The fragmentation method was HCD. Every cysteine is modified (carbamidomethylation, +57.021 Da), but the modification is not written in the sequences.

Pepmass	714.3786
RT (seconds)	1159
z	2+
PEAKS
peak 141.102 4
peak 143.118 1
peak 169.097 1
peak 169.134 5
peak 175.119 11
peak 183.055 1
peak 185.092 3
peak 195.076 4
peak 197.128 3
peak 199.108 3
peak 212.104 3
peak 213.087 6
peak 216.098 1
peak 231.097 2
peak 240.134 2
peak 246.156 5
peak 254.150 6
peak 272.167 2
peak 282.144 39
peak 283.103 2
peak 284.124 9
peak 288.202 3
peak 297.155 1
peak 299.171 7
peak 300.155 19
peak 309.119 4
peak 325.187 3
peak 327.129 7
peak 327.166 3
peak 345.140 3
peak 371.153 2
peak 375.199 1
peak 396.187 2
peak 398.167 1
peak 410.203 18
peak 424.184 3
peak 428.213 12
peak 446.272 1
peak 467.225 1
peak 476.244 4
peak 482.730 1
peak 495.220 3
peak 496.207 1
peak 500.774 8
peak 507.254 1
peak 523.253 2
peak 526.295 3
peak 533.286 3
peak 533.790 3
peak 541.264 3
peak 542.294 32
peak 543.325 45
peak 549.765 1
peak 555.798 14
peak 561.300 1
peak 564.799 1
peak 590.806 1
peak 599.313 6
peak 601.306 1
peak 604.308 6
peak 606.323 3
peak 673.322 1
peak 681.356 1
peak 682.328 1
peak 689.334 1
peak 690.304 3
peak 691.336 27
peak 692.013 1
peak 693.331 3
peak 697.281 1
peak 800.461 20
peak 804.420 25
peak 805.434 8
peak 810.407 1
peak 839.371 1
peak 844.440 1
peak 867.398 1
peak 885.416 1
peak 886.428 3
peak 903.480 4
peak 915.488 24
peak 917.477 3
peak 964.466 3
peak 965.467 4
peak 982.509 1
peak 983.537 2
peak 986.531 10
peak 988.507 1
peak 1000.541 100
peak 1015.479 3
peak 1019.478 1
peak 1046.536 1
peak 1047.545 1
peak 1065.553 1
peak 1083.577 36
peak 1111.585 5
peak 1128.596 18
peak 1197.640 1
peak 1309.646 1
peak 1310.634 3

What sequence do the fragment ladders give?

Precursor: m/z 714.3786; charge: 2+; neutral mass: 1426.743 Da.

y series, read from the C-terminus, starting from water plus a proton (19.018):
y1 175.119: +156.101 = R
y2 246.156: +71.037 = A
y3 375.199: +129.043 = E
y4 476.244: +101.045 = T
y5 604.308: +128.064 = Q
y6 691.336: +87.028 = S
y7 804.420: +113.084 = L/I
y8 903.480: +99.060 = V
y9 1000.541: +97.061 = P
y10 1128.596: +128.055 = Q
From the last y ion up to MH+: 299.15 = maybe L/I + W; order not shown

Start at 1.007 (a proton) and follow the b series from the N-terminus:
b2 300.155: +299.148 = maybe L/I + W; order not shown
b3 428.213: +128.058 = Q

These singly charged ions give only part of the sequence: (299.148 Da)QPVLSQTEAR. Leu and Ile weigh the same, so both are written L.

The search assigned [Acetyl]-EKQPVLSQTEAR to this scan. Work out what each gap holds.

Gap 299.148 -> [Acetyl]-EK (299.148)
Total: 1426.742 Da calculated, 1426.743 Da from the precursor.

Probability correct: 0.95
Interpreted peaks: internal-PV-CO 169.13 | y1 175.12 | internal-PV 197.13 | internal-TE-H2O 213.09 | internal-SQ 216.10 | internal-TE 231.10 | y2 246.16 | b2-H2O 282.14 | b2 300.16 | internal-QPV 325.19 | y3 375.20 | b3-H2O 410.20 | b3 428.21 | y4 476.24 | y9++ 500.77 | b4-H2O 507.25 | y10-H2O++ 555.80 | y10++ 564.80 | y5 604.31 | b5-H2O 606.32 | y6-H2O 673.32 | y6 691.34 | y7 804.42 | y8 903.48 | y9 1000.54 | y10 1128.60